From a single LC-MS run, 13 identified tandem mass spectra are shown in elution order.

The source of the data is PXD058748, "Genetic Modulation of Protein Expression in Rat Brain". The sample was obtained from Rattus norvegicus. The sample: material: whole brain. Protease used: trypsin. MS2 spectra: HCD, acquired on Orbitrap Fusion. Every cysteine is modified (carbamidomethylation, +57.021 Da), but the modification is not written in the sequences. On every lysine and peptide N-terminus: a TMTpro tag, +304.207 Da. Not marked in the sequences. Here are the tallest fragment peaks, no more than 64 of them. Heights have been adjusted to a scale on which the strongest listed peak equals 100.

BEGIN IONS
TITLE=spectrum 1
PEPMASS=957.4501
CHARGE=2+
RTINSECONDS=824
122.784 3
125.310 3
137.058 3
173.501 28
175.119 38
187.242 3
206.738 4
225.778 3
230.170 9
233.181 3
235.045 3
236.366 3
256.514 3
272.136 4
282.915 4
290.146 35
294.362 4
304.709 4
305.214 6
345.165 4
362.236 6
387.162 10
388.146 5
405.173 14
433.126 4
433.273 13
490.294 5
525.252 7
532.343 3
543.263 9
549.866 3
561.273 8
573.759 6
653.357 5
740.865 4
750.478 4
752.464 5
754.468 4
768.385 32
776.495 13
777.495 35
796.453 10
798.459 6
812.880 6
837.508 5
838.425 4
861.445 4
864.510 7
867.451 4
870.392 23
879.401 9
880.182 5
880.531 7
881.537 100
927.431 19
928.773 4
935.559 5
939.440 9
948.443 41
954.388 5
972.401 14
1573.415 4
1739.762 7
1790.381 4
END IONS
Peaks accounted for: 948.443 -> p-H2O 2+, 175.119 -> y1, 290.146 -> y2, 768.385 -> b5, 870.392 -> b13 2+, 405.173 -> y3, 433.273 -> b2, 387.162 -> y3-H2O, 543.263 -> y4-H2O, 561.273 -> y4, 362.236 -> b1, 812.880 -> b12 2+, 573.759 -> y9 2+, 305.214 -> whole tag, 388.146 -> y3-NH3, 490.294 -> b3, 653.357 -> b4, 867.451 -> b6, 272.136 -> y2-H2O
Sequence: GAGYDVQENDRDDR
Certainty: 0.99

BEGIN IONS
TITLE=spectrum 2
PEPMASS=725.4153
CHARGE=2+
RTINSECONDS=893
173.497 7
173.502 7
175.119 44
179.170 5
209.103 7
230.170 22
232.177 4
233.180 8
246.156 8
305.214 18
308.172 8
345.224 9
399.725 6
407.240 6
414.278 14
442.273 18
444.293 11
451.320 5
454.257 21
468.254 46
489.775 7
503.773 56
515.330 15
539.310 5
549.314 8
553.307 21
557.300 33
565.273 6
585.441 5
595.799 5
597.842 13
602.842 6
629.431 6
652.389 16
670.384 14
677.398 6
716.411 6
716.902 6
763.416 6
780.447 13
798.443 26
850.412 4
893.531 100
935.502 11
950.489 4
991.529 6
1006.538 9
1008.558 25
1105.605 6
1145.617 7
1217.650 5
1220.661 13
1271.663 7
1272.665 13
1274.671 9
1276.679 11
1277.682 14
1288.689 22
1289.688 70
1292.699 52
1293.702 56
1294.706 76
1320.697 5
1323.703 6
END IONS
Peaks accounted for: 893.531 -> y8, 503.773 -> b6 2+, 468.254 -> b5 2+, 175.119 -> y1, 557.300 -> b2, 798.443 -> b4, 1008.558 -> y9, 553.307 -> b7 2+, 442.273 -> b1, 305.214 -> whole tag, 652.389 -> y6, 515.330 -> y5, 670.384 -> b3, 414.278 -> a1, 780.447 -> y7, 444.293 -> y4, 935.502 -> b5, 1006.538 -> b6, 345.224 -> y3, 308.172 -> int. HAV, 246.156 -> y2, 209.103 -> int. HA, 716.902 -> p-NH3 2+, 991.529 -> y9-NH3, 716.411 -> p-H2O 2+, 407.240 -> int. HAVV, 1105.605 -> b7, 602.842 -> b8 2+, 763.416 -> y7-NH3
Sequence: HDLQHAVVAR
Certainty: 0.99

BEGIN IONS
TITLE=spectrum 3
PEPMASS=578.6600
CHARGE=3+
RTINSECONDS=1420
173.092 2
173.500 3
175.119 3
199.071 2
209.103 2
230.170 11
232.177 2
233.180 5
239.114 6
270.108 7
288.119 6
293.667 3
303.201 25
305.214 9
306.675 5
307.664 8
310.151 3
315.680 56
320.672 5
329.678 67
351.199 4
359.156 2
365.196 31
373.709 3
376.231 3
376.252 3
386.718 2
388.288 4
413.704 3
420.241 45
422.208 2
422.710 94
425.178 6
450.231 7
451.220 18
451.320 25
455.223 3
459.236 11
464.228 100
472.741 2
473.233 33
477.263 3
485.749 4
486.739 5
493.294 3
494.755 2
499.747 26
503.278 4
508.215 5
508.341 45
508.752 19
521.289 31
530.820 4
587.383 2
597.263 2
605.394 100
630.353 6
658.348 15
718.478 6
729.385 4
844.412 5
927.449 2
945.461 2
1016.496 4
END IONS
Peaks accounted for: 464.228 -> b6-H2O 2+, 605.394 -> y3, 422.710 -> b5 2+, 329.678 -> b3 2+, 420.241 -> b1, 508.341 -> y2, 473.233 -> b6 2+, 521.289 -> b2, 365.196 -> b4 2+, 499.747 -> b7-H2O 2+, 451.320 -> y1, 303.201 -> y3 2+, 508.752 -> b7 2+, 658.348 -> b3, 305.214 -> whole tag, 270.108 -> int. ADT-H2O, 239.114 -> int. TH, 718.478 -> y4, 425.178 -> int. THAD, 288.119 -> int. ADT, 630.353 -> a3, 320.672 -> b3-H2O 2+, 844.412 -> b5, 503.278 -> b2-H2O, 729.385 -> b4, 1016.496 -> b7, 310.151 -> int. THA, 493.294 -> a2, 413.704 -> b5-H2O 2+, 173.092 -> int. TA, 359.156 -> int. ADTA, 587.383 -> y3-H2O, 945.461 -> b6, 209.103 -> int. HA, 927.449 -> b6-H2O
Sequence: DTHADTALPGK
Certainty: 0.99

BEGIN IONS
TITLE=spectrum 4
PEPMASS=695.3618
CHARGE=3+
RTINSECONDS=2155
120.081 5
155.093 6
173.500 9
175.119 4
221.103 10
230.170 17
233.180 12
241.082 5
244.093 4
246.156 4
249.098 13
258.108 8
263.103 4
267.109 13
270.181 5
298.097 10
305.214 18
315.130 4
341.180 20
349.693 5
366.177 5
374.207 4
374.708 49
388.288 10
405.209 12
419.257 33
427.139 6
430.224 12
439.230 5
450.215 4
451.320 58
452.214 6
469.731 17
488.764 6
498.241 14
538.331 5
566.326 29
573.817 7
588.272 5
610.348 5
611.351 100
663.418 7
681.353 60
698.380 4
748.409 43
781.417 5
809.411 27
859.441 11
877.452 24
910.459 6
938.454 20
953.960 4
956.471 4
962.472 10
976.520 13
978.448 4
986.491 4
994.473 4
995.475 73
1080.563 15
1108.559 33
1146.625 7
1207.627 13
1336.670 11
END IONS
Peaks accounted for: 611.351 -> y2, 995.475 -> b6, 681.353 -> b3, 451.320 -> y1, 374.708 -> y3 2+, 748.409 -> y3, 419.257 -> b1, 1108.559 -> b7, 566.326 -> b2, 809.411 -> b4, 877.452 -> y4, 938.454 -> b5, 305.214 -> whole tag, 1080.563 -> a7, 249.098 -> int. EH-H2O, 976.520 -> y5, 1207.627 -> b8, 267.109 -> int. EH, 430.224 -> y4-H2O 2+, 859.441 -> y4-H2O, 1336.670 -> b9, 298.097 -> int. HC, 258.108 -> int. QE, 1146.625 -> y7, 573.817 -> y7 2+, 910.459 -> a5, 488.764 -> y5 2+, 427.139 -> int. EHC, 439.230 -> y4 2+, 538.331 -> a2, 781.417 -> a4, 366.177 -> int. VEH, 120.081 -> F immonium, 270.181 -> int. GLV, 244.093 -> int. DQ, 315.130 -> int. QEG, 978.448 -> b6-NH3, 263.103 -> int. FD
Sequence: NFDQEGLVEHCK
Certainty: 0.99

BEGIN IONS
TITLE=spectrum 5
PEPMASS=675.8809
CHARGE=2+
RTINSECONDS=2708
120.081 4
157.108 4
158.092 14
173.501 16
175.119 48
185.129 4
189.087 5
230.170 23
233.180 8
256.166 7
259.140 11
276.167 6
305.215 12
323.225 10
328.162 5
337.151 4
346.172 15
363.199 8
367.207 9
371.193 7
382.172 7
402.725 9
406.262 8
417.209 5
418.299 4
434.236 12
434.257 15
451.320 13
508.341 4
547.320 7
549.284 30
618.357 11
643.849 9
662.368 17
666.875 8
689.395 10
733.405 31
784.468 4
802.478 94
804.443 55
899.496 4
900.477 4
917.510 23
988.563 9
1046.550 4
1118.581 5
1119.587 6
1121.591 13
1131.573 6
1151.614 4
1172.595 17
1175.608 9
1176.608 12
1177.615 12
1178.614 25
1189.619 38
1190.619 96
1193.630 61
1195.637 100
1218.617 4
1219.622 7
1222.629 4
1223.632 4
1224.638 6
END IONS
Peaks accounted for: 802.478 -> y8, 804.443 -> b5, 175.119 -> y1, 733.405 -> b4, 549.284 -> b2, 662.368 -> b3, 434.257 -> b1, 346.172 -> y3-NH3, 158.092 -> y1-NH3, 305.215 -> whole tag, 434.236 -> y4, 618.357 -> y6, 259.140 -> y2-NH3, 689.395 -> y7, 988.563 -> b7, 666.875 -> p-H2O 2+, 406.262 -> a1, 363.199 -> y3, 547.320 -> y5, 371.193 -> int. DLAA, 256.166 -> int. LAA, 276.167 -> y2, 417.209 -> y4-NH3, 189.087 -> int. ST, 900.477 -> y9-NH3, 157.108 -> y1-H2O, 899.496 -> y9-H2O, 784.468 -> y8-H2O, 185.129 -> int. LA
Sequence: EDLAALASTR
Certainty: 0.99

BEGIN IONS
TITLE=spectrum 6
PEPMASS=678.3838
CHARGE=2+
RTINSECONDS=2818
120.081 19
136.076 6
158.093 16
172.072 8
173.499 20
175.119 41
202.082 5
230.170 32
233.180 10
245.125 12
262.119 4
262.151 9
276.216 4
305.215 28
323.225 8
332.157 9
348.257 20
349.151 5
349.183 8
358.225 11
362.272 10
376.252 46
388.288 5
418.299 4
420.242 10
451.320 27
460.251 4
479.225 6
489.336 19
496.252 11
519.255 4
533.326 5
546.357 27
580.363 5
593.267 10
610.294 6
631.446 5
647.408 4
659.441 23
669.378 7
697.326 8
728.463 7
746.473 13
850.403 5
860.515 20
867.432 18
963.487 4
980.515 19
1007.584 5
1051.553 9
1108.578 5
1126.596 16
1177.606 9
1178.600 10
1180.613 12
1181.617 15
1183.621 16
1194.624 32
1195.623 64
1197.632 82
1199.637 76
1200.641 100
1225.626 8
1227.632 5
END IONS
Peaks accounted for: 376.252 -> b1, 175.119 -> y1, 305.215 -> whole tag, 546.357 -> b3, 659.441 -> b4, 348.257 -> a1, 860.515 -> b6, 489.336 -> b2, 120.081 -> F immonium, 980.515 -> y9, 867.432 -> y8, 158.093 -> y1-NH3, 746.473 -> b5, 245.125 -> y2-NH3, 496.252 -> y4, 593.267 -> y5-NH3, 262.151 -> y2, 332.157 -> y3-NH3, 349.183 -> y3, 697.326 -> y6, 669.378 -> p-H2O 2+, 728.463 -> b5-H2O, 479.225 -> y4-NH3, 610.294 -> y5, 631.446 -> a4, 1007.584 -> b7, 850.403 -> y8-NH3, 349.151 -> int. SNF, 963.487 -> y9-NH3
Sequence: ALGLSNFSSR
Certainty: 0.99

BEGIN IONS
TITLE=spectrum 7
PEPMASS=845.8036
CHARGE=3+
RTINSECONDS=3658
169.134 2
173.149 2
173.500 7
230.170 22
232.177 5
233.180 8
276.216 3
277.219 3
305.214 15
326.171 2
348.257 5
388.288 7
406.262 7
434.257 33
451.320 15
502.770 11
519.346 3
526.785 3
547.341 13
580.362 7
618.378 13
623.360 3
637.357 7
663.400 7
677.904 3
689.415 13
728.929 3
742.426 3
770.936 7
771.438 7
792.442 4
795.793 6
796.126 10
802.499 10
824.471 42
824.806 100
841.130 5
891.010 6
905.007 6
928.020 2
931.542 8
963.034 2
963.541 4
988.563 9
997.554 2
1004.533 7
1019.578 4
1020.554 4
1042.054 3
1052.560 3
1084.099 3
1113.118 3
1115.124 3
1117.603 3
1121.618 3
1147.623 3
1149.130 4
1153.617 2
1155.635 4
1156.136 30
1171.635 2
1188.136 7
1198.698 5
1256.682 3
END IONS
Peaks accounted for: 824.806 -> p-CH4SO 3+ isotope, 824.471 -> p-CH4SO 3+, 434.257 -> b1, 451.320 -> y1, 305.214 -> whole tag, 618.378 -> b3, 547.341 -> b2, 689.415 -> b4, 802.499 -> b5, 988.563 -> b7, 931.542 -> b6, 637.357 -> b9 2+, 663.400 -> y3-CH4SO, 580.362 -> y2, 406.262 -> a1, 905.007 -> b14 2+, 1198.698 -> y8-CH4SO, 792.442 -> y4-CH4SO, 519.346 -> a2, 1052.560 -> y6, 1117.603 -> b8, 742.426 -> b11 2+, 526.785 -> y6 2+, 1256.682 -> b9-NH3, 326.171 -> int. PVE
Sequence: EIAALEGERPLPVEM[+15.9949]EK
Certainty: 0.99

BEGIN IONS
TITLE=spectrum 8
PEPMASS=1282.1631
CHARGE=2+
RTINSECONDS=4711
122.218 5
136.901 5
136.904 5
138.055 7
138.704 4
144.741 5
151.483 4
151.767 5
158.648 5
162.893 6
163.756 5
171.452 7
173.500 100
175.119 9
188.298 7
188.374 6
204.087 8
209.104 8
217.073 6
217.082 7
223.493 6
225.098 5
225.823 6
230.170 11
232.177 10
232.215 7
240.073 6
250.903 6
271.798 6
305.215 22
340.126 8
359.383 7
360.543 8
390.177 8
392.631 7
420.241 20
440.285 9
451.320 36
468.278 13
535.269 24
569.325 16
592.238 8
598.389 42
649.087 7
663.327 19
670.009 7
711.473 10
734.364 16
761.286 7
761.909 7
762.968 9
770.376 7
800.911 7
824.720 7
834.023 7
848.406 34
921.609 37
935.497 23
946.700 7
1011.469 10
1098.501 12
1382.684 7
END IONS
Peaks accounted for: 598.389 -> y2, 921.609 -> y5, 451.320 -> y1, 848.406 -> b5, 535.269 -> b2, 305.215 -> whole tag, 420.241 -> b1, 663.327 -> b3, 734.364 -> b4, 1098.501 -> b7, 1011.469 -> b6, 711.473 -> y3
Sequence: DDQANYSLNSDDPLIFK
Certainty: 0.99

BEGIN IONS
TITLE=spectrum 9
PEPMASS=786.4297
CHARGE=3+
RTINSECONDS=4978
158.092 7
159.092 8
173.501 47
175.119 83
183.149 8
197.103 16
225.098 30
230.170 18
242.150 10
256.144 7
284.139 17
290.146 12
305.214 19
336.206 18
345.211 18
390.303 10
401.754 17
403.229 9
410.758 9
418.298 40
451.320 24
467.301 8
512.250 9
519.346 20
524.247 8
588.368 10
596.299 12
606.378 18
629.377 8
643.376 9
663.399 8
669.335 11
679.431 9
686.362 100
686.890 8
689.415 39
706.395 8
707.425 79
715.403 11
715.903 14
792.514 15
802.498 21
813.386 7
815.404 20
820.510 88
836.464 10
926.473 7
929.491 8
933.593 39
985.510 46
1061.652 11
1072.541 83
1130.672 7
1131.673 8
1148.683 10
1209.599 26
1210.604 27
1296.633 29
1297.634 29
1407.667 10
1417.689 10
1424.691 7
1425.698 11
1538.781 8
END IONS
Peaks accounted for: 686.362 -> y5, 820.510 -> b5, 1072.541 -> y9, 175.119 -> y1, 707.425 -> b4, 985.510 -> y8, 418.298 -> b1, 933.593 -> b6, 689.415 -> b4-H2O, 225.098 -> int. SH, 1297.634 -> y11 isotope, 1296.633 -> y11, 1210.604 -> y10 isotope, 1209.599 -> y10, 802.498 -> b5-H2O, 519.346 -> b2, 815.404 -> y6, 305.214 -> whole tag, 606.378 -> b3, 284.139 -> int. PW, 197.103 -> int. SH-CO, 792.514 -> a5, 715.903 -> b11 2+ isotope, 596.299 -> y10-H2O 2+, 290.146 -> y2, 669.335 -> y5-NH3, 1425.698 -> y12 isotope, 1061.652 -> b7, 715.403 -> b11 2+, 1148.683 -> b8, 836.464 -> b13 2+, 588.368 -> b3-H2O, 1407.667 -> y12-NH3, 242.150 -> int. LQ, 390.303 -> a1, 643.376 -> b9 2+, 403.229 -> y3, 679.431 -> a4, 512.250 -> int. PWLD, 1131.673 -> b8-H2O isotope, 706.395 -> b11-H2O 2+, 159.092 -> W immonium, 686.890 -> b10 2+, 1130.672 -> b8-H2O, 256.144 -> int. PW-CO, 1424.691 -> y12, 158.092 -> y1-NH3
Sequence: LTSTLLQSHSGIEPWLDR
Certainty: 0.99

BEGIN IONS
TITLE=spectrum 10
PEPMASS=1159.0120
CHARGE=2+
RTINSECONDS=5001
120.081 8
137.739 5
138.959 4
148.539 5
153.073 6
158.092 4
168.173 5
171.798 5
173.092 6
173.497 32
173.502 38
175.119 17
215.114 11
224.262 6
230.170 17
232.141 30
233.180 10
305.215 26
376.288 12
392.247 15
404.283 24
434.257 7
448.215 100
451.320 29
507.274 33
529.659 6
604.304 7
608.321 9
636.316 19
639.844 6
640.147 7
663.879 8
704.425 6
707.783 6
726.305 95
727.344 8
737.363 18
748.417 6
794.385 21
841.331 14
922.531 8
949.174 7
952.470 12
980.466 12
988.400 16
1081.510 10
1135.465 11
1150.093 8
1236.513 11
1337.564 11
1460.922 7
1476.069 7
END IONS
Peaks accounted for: 448.215 -> y4, 726.305 -> y6, 507.274 -> b2, 232.141 -> y2, 305.215 -> whole tag, 794.385 -> b5, 636.316 -> b3, 737.363 -> b4, 175.119 -> y1, 988.400 -> y8, 392.247 -> b1, 841.331 -> y7, 952.470 -> a6, 980.466 -> b6, 1236.513 -> y10, 1337.564 -> y11, 1135.465 -> y9, 215.114 -> y2-NH3, 1081.510 -> b7, 608.321 -> a3, 120.081 -> F immonium, 158.092 -> y1-NH3
Sequence: SDETGWTTFFDYDSEGR
Certainty: 0.99

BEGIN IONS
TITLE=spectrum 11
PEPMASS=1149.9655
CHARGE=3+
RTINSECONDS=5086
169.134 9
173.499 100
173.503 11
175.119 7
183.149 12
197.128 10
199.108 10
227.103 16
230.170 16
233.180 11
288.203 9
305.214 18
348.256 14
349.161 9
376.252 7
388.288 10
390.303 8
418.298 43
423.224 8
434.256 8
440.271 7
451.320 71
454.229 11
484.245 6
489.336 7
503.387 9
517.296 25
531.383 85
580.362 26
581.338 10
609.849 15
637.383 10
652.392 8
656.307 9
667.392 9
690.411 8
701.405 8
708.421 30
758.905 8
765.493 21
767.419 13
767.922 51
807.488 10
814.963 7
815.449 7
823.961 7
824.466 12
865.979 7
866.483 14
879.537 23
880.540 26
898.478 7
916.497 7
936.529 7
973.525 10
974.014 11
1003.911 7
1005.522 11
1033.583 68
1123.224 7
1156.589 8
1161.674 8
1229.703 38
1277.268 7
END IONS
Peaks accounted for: 531.383 -> b2, 451.320 -> y1, 1033.583 -> y6, 418.298 -> b1, 1229.703 -> y8, 708.421 -> y3, 580.362 -> y2, 517.296 -> y6 2+, 879.537 -> b5, 765.493 -> b4, 305.214 -> whole tag, 227.103 -> int. PE, 609.849 -> b9 2+, 767.419 -> b12 2+, 824.466 -> b13 2+ isotope, 454.229 -> int. PEVQ, 581.338 -> b8 2+, 807.488 -> y4, 197.128 -> int. PV, 199.108 -> int. PE-CO, 503.387 -> a2, 349.161 -> int. PHN, 169.134 -> int. PV-CO, 1161.674 -> b8, 758.905 -> b12-NH3 2+, 390.303 -> a1, 423.224 -> int. PVPE, 690.411 -> y3-H2O, 440.271 -> b5 2+, 814.963 -> b13-H2O 2+, 823.961 -> b13 2+, 936.529 -> y5, 815.449 -> b13-NH3 2+
Sequence: LIPHNPNAGLSDLM[+15.9949]TNPIPVPEVQEK
Certainty: 0.99

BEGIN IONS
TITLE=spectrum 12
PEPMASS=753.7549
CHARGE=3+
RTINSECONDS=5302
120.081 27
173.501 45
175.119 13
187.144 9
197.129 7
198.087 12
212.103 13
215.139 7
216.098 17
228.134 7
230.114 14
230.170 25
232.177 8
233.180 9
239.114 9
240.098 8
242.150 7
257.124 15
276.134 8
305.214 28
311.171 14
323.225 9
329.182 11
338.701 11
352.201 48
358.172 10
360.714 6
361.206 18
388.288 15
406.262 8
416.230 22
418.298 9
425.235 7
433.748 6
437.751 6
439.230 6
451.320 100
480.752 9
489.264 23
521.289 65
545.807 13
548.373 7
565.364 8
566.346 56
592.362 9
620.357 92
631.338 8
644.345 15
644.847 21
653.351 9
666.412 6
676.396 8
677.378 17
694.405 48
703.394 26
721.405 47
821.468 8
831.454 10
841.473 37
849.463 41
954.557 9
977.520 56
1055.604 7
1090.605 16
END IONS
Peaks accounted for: 451.320 -> y1, 620.357 -> b3, 521.289 -> b2, 566.346 -> y2, 977.520 -> b6, 694.405 -> y3, 721.405 -> b4, 849.463 -> b5, 841.473 -> y4, 305.214 -> whole tag, 120.081 -> F immonium, 703.394 -> b4-H2O, 677.378 -> y3-NH3, 216.098 -> int. NT, 1090.605 -> b7, 257.124 -> int. QQ, 311.171 -> int. VTQ-H2O, 230.114 -> int. TQ, 212.103 -> int. TQ-H2O, 198.087 -> int. NT-H2O, 338.701 -> y3-H2O 2+, 329.182 -> int. VTQ, 358.172 -> int. TQQ, 831.454 -> b5-H2O, 954.557 -> y5, 187.144 -> int. TL-CO, 592.362 -> a3, 406.262 -> b1, 276.134 -> int. FQ, 676.396 -> y3-H2O, 821.468 -> a5, 1055.604 -> y6, 228.134 -> int. LN, 197.129 -> int. TL-H2O, 215.139 -> int. TL, 242.150 -> int. QL
Sequence: TDVTQQLNTLFQDK
Certainty: 0.99

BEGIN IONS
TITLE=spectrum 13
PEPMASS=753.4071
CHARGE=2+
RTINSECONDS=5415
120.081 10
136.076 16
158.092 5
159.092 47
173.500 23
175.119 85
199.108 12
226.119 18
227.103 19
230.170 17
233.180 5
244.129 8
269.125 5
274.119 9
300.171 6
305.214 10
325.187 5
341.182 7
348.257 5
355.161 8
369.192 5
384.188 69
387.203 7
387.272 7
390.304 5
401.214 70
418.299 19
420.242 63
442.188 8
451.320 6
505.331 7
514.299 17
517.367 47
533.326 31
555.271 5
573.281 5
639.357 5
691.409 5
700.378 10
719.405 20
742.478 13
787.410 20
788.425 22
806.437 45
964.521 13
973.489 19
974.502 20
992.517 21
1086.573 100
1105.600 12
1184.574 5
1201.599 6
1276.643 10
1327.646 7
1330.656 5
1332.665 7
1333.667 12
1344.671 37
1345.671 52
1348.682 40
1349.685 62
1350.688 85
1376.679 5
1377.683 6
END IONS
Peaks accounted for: 1086.573 -> y8, 175.119 -> y1, 401.214 -> y3, 384.188 -> y3-NH3, 420.242 -> b1, 159.092 -> W immonium, 806.437 -> b4, 533.326 -> b2, 788.425 -> b4-H2O, 992.517 -> b5, 974.502 -> b5-H2O, 787.410 -> y6, 719.405 -> b3, 973.489 -> y7, 227.103 -> int. PE, 514.299 -> y4, 964.521 -> a5, 199.108 -> int. PE-CO, 1105.600 -> b6, 700.378 -> y5, 305.214 -> whole tag, 274.119 -> int. WS, 505.331 -> a2, 387.203 -> int. IWS, 300.171 -> int. IW, 691.409 -> a3, 158.092 -> y1-NH3, 573.281 -> int. IWSW, 369.192 -> int. IWS-H2O
Sequence: DIWSWIPER
Certainty: 0.99